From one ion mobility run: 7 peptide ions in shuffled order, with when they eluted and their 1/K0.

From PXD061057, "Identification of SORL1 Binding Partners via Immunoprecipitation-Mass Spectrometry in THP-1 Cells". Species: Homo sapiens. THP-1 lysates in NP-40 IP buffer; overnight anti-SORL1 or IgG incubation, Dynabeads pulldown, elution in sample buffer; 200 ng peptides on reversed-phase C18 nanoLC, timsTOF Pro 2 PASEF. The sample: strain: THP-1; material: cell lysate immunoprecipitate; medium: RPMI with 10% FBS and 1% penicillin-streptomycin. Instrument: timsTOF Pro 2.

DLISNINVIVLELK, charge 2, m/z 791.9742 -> 1/K0 1.030, RT 69.4 min
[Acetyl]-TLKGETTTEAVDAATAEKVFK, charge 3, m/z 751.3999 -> 1/K0 0.995, RT 39.9 min
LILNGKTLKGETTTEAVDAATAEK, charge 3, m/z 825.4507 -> 1/K0 0.971, RT 38.3 min
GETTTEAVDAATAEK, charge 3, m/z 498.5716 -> 1/K0 0.761, RT 26.0 min
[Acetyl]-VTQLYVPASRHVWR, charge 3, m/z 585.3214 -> 1/K0 0.768, RT 47.1 min
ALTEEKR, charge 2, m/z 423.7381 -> 1/K0 0.766, RT 19.0 min
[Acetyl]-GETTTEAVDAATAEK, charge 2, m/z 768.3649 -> 1/K0 0.980, RT 26.6 min